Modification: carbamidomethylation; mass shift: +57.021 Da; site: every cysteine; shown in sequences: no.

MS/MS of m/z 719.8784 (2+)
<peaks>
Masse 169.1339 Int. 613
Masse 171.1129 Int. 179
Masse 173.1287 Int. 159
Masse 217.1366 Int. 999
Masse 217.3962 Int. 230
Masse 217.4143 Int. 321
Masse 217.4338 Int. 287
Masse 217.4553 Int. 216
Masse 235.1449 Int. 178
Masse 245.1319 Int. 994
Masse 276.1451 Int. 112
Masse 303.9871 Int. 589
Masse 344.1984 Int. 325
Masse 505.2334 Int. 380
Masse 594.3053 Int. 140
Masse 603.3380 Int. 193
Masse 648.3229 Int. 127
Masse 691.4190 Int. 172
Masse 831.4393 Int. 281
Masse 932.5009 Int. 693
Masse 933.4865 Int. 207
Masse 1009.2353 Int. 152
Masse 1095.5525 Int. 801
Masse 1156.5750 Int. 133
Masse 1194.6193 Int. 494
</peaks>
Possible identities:
1. LMVYTIDDLIDK [fairly confident, 90%]
Modifications: none; Elemental formula: C65H107N13O21S; Precursor error: -0.2 ppm; Backbone bonds with an ion: 5 of 11; Protein: Palmitoyl-protein thioesterase ABHD10, mitochondrial (abhd10a, A0A8M2BCX5); Protein positions: 270-281; Taxon: Danio rerio; Measured neutral mass: 1437.742 Da
Matched peaks: 217.14 (a2), 245.13 (b2), 344.20 (b3), 603.34 (y5), 831.44 (y7), 932.50 (y8), 1095.55 (y9), 1194.62 (y10)

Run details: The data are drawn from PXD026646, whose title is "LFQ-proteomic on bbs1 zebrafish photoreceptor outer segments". The specimen is from Danio rerio. Experimental condition: material: photoreceptor outer segments (retina); genotype: wild type sibling; time: adult, 5 months; extract: sucrose gradient enriched outer segments. The proteins underwent trypsin digestion. Mass spectrometer Q Exactive HF, fragmentation HCD.